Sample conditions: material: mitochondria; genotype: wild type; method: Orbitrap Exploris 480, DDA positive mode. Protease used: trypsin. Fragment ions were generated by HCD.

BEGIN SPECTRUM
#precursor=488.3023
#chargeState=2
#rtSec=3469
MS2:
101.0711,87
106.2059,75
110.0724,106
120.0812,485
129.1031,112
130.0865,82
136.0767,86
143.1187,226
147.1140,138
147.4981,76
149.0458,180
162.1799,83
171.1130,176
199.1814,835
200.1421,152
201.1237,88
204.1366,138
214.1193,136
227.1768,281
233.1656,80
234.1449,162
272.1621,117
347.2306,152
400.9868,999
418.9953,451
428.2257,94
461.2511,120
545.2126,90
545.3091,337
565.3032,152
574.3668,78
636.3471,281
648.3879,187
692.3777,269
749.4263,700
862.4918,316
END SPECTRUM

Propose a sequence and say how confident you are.
LILASMLSK, probability 0.99

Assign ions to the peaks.
y1-H2O 129.10; y1-NH3 130.09; y1 147.11; a2 199.18; b2 227.18; y2 234.14; internal LAS 272.16; y3 347.23; y4-NH3 461.25; y5 565.30; y6 636.35; y7 749.43

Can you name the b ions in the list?
b2.

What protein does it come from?
Mitochondrial nicotinamide adenine dinucleotide transporter 2 (YEA6, P39953), residues 246 to 254.